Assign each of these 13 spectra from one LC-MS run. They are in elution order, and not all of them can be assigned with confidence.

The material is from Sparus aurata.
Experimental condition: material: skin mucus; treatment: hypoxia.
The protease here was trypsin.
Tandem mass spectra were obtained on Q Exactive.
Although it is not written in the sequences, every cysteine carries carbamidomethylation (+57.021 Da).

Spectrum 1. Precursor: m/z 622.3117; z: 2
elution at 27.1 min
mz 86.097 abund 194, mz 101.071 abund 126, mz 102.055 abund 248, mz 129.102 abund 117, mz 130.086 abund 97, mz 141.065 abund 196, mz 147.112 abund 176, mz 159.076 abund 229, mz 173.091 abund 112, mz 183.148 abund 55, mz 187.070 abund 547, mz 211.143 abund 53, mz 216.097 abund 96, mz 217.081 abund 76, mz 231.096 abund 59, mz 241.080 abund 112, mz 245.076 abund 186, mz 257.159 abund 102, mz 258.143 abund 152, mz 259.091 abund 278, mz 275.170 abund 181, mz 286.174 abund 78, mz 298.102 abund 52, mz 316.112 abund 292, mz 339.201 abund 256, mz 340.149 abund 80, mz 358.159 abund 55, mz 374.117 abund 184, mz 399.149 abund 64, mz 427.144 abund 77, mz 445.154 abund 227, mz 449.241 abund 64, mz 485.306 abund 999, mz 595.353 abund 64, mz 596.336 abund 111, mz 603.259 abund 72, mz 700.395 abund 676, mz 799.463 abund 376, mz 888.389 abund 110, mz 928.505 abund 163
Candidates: no confident match

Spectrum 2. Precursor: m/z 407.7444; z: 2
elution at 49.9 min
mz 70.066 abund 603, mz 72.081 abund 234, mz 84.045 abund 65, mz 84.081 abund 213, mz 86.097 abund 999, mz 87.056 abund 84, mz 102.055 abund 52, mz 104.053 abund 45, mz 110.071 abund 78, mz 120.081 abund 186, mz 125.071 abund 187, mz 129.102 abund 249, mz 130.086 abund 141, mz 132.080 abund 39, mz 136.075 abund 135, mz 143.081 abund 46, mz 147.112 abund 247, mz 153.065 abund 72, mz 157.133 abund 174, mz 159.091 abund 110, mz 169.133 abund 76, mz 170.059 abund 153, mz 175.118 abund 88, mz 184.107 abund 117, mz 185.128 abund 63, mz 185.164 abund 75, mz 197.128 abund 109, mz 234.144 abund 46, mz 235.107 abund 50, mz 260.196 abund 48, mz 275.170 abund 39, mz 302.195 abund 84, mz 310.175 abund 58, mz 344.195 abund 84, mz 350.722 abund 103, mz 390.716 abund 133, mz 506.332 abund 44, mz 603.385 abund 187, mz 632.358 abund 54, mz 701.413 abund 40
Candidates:
1. NPPVFLK (0.90)
Backbone bonds with an ion: 5 of 6
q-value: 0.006
From protein: Fumarylacetoacetate hydrolase domain containing 2A (FAHD2A, A0A671U587)
Protein's organism: Sparus aurata
Fragment assignments: imm(P) at 70.066; imm(V) at 72.081; imm(K-NH3) at 84.081; imm(L/I) at 86.097; a1 at 87.056; imm(F) at 120.081; y1-H2O at 129.102; y1-NH3 at 130.086; y1 at 147.112; int PV-CO at 169.133; a2 at 184.107; int PV at 197.128; y2 at 260.196; y5++ at 302.195; int PVF at 344.195; y6++ at 350.722; y4 at 506.332; y5 at 603.385

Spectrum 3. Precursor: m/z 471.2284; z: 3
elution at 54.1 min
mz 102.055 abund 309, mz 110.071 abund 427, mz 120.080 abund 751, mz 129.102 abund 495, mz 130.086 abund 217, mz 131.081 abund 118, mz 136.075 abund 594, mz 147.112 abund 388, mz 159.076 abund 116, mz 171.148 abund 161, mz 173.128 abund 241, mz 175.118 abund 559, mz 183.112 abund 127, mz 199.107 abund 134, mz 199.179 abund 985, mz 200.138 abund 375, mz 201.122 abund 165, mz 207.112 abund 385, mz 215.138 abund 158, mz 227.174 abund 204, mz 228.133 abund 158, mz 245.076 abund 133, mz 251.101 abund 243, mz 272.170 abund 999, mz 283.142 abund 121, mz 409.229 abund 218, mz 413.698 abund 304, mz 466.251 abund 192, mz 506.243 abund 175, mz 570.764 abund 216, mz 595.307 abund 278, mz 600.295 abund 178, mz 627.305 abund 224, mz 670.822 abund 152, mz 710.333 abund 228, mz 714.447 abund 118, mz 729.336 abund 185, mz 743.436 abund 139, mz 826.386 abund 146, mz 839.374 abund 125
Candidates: no reliable match

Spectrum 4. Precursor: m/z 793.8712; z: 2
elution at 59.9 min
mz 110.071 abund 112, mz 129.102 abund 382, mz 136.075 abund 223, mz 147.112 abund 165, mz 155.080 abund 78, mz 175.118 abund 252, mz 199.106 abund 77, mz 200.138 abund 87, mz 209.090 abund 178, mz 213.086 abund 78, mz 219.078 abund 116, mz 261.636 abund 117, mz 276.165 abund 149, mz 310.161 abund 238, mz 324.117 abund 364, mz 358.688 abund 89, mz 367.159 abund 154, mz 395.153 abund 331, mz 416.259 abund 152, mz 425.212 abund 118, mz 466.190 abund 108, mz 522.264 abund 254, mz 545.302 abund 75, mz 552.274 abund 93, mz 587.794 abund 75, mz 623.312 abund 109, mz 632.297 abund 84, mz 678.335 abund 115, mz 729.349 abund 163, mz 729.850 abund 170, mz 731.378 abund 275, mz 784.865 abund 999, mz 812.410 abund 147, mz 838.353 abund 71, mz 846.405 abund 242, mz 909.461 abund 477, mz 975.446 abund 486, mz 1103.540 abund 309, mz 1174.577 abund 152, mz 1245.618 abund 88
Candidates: not identified

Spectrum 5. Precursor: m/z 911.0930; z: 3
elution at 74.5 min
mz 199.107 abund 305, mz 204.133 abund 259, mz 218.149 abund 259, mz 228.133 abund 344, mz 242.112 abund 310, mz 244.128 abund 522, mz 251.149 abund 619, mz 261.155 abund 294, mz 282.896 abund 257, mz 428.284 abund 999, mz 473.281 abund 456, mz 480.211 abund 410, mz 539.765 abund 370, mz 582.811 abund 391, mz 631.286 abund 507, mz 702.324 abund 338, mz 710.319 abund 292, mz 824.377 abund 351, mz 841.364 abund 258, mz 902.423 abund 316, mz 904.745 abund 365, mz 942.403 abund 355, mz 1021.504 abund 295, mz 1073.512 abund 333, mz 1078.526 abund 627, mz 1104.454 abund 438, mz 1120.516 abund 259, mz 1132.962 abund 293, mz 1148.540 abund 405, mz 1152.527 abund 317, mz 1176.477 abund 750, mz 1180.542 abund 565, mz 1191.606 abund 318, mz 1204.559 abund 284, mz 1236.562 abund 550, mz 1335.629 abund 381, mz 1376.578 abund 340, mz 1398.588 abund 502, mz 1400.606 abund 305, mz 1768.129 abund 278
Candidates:
1. SGVQGGGANLIHAGNPSGSQTMMVM(ox)EGK (0.90)
Backbone bonds with an ion: 8 of 27
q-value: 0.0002
From protein: Desmoglein-2-like (LOC115592030, A0A671UXE2)
Protein's organism: Sparus aurata
Fragment assignments: y2 at 204.133; int PSG at 242.112; b3 at 244.128; y4 at 480.211; y6 at 710.319; b10-NH3 at 824.377; y7 at 841.364; y8 at 942.403; y24-CH4SO++ at 1148.540; y24++ at 1180.542; y13 at 1398.588

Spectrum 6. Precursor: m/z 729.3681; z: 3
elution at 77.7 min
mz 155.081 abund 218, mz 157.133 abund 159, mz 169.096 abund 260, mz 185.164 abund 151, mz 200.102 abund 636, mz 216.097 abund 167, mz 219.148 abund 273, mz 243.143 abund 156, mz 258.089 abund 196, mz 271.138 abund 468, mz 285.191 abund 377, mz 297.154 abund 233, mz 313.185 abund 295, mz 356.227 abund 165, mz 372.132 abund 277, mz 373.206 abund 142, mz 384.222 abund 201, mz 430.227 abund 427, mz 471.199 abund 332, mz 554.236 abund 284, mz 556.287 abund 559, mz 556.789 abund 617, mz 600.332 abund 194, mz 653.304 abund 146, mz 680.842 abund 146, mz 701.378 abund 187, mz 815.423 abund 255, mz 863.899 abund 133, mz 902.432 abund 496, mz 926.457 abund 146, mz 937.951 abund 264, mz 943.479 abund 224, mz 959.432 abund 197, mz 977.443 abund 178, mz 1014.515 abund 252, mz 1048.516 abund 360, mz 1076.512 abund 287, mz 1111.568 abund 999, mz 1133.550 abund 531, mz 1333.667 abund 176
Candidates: no peptide assigned

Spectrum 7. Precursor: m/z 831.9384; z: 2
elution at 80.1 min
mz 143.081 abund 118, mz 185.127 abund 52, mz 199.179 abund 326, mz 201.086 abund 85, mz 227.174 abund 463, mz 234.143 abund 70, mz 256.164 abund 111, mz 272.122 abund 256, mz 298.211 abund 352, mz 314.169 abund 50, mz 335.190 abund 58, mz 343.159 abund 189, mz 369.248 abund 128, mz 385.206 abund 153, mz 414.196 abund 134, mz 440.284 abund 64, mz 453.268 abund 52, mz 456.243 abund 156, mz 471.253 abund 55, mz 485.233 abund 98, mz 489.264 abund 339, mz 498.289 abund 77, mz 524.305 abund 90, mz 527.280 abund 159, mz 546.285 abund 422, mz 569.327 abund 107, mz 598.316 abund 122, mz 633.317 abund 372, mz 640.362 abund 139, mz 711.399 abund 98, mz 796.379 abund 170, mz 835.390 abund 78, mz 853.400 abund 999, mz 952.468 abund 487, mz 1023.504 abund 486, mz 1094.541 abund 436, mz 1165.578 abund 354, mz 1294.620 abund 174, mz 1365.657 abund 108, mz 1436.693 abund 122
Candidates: unknown

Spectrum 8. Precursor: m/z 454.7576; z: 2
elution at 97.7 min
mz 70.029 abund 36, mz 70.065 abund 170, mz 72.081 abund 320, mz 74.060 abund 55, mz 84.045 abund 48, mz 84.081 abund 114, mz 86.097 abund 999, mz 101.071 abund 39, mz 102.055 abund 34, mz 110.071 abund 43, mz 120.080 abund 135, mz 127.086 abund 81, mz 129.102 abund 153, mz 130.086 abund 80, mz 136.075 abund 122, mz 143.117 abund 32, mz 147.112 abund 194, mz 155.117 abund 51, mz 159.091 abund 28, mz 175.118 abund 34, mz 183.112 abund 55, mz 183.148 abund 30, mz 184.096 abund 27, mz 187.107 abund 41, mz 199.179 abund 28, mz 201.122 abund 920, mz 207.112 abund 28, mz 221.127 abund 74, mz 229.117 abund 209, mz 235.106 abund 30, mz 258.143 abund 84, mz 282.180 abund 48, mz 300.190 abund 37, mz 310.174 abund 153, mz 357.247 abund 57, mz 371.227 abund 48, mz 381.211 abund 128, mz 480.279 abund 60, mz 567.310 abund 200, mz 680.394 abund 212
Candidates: no peptide assigned

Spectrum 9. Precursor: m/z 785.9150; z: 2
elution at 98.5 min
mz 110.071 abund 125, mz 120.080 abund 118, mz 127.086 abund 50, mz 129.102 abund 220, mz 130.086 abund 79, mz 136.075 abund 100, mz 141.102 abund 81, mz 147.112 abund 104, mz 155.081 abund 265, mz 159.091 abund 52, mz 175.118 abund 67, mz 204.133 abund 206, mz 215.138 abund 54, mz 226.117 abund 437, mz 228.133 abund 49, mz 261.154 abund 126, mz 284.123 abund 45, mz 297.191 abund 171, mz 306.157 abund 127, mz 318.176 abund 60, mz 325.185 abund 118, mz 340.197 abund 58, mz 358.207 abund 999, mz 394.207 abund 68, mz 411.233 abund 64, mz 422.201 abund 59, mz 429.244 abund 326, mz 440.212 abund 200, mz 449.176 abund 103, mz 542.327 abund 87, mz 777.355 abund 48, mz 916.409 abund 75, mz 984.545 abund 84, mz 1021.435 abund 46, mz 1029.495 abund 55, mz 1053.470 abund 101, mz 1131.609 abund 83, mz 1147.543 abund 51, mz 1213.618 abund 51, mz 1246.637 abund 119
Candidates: unidentified

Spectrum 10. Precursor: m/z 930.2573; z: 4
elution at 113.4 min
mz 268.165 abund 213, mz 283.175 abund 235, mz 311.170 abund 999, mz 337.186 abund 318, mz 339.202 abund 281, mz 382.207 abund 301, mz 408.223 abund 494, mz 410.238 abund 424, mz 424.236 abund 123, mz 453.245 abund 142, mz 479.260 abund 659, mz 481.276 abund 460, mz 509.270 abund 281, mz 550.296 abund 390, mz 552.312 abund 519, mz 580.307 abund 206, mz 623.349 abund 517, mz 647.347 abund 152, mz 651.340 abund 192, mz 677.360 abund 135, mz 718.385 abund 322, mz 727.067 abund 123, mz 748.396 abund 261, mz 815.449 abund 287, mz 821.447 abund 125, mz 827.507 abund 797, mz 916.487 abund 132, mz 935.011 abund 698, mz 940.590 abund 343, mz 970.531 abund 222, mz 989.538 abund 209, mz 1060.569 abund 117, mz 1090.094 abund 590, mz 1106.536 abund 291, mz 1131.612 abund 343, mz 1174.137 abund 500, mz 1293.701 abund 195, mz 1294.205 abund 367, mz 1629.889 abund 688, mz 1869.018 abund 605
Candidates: no peptide assigned

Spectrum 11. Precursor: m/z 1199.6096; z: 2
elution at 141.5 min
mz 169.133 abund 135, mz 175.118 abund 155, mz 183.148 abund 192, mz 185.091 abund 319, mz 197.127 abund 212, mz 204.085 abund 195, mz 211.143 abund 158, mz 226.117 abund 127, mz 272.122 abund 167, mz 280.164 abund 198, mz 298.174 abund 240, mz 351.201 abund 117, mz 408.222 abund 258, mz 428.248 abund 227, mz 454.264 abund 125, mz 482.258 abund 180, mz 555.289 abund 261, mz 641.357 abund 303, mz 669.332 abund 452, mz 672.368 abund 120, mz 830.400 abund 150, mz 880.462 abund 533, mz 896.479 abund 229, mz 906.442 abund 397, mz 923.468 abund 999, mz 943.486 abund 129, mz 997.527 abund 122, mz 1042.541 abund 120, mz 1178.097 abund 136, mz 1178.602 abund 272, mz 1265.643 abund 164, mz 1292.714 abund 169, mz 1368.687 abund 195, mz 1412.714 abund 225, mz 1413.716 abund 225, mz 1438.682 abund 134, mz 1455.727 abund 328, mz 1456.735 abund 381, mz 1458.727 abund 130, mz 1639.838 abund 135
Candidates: not identified

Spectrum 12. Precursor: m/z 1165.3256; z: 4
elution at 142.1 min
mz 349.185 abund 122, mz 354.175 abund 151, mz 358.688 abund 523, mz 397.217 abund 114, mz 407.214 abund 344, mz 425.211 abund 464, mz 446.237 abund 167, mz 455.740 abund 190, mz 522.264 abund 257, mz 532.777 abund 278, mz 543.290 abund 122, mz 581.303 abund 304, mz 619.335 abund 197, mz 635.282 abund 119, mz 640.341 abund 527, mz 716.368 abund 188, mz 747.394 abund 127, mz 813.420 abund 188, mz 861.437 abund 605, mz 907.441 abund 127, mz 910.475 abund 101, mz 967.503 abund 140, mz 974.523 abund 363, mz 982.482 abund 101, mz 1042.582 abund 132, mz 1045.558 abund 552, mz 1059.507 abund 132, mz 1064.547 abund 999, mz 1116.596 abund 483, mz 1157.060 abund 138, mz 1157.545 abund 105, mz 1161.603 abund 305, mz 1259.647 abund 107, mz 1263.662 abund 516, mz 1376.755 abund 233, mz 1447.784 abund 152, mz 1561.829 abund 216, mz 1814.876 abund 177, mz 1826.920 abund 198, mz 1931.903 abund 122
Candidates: not identified

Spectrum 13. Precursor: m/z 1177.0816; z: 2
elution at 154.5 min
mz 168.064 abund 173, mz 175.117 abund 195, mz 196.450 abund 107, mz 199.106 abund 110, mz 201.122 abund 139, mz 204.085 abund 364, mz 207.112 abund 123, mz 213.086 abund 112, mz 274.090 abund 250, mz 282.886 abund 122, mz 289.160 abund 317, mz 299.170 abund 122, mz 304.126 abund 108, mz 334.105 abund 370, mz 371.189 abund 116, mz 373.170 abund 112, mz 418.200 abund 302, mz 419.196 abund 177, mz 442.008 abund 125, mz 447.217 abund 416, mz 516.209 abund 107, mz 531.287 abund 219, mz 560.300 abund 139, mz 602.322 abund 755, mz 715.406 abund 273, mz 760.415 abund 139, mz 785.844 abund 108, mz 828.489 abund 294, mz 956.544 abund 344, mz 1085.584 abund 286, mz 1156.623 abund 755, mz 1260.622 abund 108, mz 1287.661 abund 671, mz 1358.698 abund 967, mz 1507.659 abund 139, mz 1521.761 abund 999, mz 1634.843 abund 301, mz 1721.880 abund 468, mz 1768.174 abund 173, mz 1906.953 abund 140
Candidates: unidentified